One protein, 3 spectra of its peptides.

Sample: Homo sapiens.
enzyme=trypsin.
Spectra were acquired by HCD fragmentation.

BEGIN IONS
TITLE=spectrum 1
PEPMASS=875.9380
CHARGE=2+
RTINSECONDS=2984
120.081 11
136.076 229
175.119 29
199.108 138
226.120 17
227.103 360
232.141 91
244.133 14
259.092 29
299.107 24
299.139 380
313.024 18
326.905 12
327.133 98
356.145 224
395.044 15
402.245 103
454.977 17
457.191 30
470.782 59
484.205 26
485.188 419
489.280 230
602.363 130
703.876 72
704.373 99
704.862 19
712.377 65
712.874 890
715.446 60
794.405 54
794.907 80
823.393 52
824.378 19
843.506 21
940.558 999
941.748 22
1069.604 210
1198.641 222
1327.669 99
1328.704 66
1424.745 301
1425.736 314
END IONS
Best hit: YYPEQ(+0.98)EPQLLSGIGR
P(correct): 0.99
Peak identities: 136.076 imm(Y), 175.119 y1, 199.108 int PE-CO, 226.120 int PQ, 227.103 int PE, 232.141 y2, 259.092 int EQ(+0.98), 299.139 a2, 327.133 b2, 356.145 int PEQ(+0.98), 402.245 y4, 470.782 y9++, 484.205 int Q(+0.98)EPQ, 485.188 int PEQ(+0.98)E, 489.280 y5, 602.363 y6, 703.876 y13-H2O++, 704.373 y13-H2O++ isotope, 712.874 y13++, 715.446 y7, 794.405 y14++, 794.907 y14++ isotope, 843.506 y8, 940.558 y9, 1069.604 y10, 1198.641 y11, 1424.745 y13, 1425.736 y13 isotope

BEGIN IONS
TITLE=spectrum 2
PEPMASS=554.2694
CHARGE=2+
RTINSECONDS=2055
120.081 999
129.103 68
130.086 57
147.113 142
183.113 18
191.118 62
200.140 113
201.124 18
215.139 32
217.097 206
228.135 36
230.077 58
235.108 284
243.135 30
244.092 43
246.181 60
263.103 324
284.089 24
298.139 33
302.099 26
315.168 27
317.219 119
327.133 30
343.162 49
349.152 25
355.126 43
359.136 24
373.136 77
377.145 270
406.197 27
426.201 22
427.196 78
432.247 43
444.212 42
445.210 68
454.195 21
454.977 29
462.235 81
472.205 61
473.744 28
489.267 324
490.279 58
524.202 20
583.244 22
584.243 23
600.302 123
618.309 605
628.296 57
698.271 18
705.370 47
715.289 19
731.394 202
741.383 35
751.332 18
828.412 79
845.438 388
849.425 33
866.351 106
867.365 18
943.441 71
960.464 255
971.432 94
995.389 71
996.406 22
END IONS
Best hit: FDNIQ(+0.98)GDAVK
P(correct): 0.99
Peak identities: 120.081 imm(F), 129.103 y1-H2O, 130.086 y1-NH3, 147.113 y1, 200.140 int NI-CO, 215.139 int IQ(+0.98)-CO, 228.135 int NI, 230.077 int DN, 235.108 a2, 243.135 int IQ(+0.98), 244.092 int GDA, 246.181 y2, 263.103 b2, 302.099 int Q(+0.98)GD, 317.219 y3, 343.162 int DNI, 349.152 a3, 359.136 b3-H2O, 373.136 int Q(+0.98)GDA, 377.145 b3, 432.247 y4, 472.205 int DNIQ(+0.98), 489.267 y5, 600.302 y6-H2O, 618.309 y6, 731.394 y7, 828.412 y8-NH3, 845.438 y8, 943.441 y9-NH3, 960.464 y9

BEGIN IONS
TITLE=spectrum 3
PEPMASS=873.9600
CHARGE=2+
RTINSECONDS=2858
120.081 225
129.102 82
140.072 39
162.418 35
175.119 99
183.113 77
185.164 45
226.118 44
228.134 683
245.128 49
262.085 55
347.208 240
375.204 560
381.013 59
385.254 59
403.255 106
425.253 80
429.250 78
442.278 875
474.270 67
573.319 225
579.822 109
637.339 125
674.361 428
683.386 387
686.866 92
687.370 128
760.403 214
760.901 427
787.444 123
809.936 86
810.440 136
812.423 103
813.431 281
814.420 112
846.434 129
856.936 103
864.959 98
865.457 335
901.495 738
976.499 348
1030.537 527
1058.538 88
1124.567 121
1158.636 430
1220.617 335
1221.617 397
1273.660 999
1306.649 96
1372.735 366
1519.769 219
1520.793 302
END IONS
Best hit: GAVFVDKENLTMPGLR
P(correct): 0.99
Peak identities: 120.081 imm(F), 175.119 y1, 228.134 b3, 347.208 a4, 375.204 b4, 425.253 y4-NH3, 442.278 y4, 474.270 b5, 573.319 y5, 579.822 y10++, 637.339 y11++, 674.361 y6, 686.866 y12++, 687.370 y12++ isotope, 760.403 y13++, 787.444 y7, 809.936 y14++, 810.440 y14++ isotope, 846.434 b8, 864.959 precursor-H2O++, 865.457 precursor-NH3++, 901.495 y8, 1030.537 y9, 1158.636 y10, 1273.660 y11, 1372.735 y12

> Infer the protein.
Trafficking protein particle complex subunit 12 (TRAPPC12, Q8WVT3).

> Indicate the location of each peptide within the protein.
GAVFVDKENLTMPGLR (329-344), FDNIQGDAVK (345-354), YYPEQEPQLLSGIGR (574-588).

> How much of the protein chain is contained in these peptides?
Coverage = 41/735 residues = 6%.